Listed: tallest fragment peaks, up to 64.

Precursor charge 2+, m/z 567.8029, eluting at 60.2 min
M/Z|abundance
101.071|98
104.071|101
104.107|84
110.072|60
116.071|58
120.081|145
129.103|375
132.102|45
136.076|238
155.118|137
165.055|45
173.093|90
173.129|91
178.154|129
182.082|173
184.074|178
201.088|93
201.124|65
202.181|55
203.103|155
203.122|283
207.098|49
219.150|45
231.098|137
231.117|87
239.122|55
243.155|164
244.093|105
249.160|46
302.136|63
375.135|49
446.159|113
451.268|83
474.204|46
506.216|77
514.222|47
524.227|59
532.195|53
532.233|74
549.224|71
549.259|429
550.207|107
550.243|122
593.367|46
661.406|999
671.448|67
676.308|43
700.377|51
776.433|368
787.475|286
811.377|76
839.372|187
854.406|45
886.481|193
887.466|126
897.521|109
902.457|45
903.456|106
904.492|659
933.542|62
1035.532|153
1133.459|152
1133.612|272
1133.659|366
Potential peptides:
1) VMQDPIYRI 0.99
Modified residues: none
Monoisotopic mass: 1133.5903 Da
Share of listed intensity explained: 37%
From protein: Carboxyl-terminal PDZ ligand of neuronal nitric oxide synthase protein (NOS1AP, O75052)
Position in protein: 108-116
Taxon: Homo sapiens
Precursor neutral mass: 1133.591 Da
Order not fixed by the main ion series: P5-I6, Y7-R8
What each peak is:
imm Q	101.071
y1	132.102
imm Y	136.076
a2	203.122
b2	231.117
MQD internal	375.135
y3	451.268
b4	474.204
y5	661.406
y6	776.433
y7-18	886.481
y7-17	887.466
y7	904.492
y8	1035.532

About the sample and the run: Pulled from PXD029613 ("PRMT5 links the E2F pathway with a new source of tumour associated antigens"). The material is from Homo sapiens. Undigested sample; no protease applied. For these measurements the instrument was Orbitrap Fusion Lumos.